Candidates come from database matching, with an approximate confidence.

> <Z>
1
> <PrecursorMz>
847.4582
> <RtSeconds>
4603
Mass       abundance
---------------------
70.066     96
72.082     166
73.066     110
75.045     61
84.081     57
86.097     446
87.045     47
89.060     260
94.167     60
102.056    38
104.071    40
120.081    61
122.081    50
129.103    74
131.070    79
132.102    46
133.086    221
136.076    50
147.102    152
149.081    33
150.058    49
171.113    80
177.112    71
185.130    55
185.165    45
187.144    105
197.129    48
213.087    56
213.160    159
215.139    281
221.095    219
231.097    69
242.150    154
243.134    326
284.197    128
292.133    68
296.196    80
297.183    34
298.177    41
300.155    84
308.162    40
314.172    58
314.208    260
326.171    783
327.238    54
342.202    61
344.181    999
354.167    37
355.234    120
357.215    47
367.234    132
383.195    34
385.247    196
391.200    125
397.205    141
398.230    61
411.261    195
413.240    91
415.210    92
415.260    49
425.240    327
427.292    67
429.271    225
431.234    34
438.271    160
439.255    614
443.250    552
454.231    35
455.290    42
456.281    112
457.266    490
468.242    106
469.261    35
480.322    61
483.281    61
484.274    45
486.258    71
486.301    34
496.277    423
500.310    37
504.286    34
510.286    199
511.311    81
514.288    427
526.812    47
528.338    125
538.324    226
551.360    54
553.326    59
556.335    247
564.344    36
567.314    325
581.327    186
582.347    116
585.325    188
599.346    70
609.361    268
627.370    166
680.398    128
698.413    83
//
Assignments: 150.058 is y1 +M | 221.095 is y2 +A | 292.133 is y3 +A | 391.200 is y4 +V | 504.286 is y5 +I | 243.134 is b2 +IE | 344.181 is b3 +T | 457.266 is b4 +I | 556.335 is b5 +V | 627.370 is b6 +A | 698.413 is b7 +A | 439.255 is b4-H2O | 538.324 is b5-H2O | 609.361 is b6-H2O | 680.398 is b7-H2O | 215.139 is a2 | 429.271 is a4 | 528.338 is a5 | 242.150 is int(VAA) | 284.197 is int(IVA) | 296.196 is int(TIV-H2O) | 314.208 is int(TIV) | 355.234 is int(IVAA) | 385.247 is int(TIVA) | 443.250 is int(ETIV) | 72.082 is immonium V | 86.097 is immonium L/I | 102.056 is immonium E
Candidate peptides:
#1 IETIVAAM | 99%
Error: -1.4 ppm
Bonds covered: 6 of 7
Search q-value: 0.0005
Protein: Guanine nucleotide-binding protein G(s) subunit alpha isoforms short (GNAS, P63092)
Protein positions: 103-110
Residues the ladder does not order: I1-E2

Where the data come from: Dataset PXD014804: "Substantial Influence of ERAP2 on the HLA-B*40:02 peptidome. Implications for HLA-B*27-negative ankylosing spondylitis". The sample was obtained from Homo sapiens. Conditions of this sample: strain: HMy2.C1R transfected with HLA-B*40:02; material: B lymphoblastoid cells; extract: HLA class I-bound peptides (W6/32 immunoaffinity, acid elution). Enzyme: none (no digestion step). Fragment spectra were generated by HCD and measured on Q Exactive.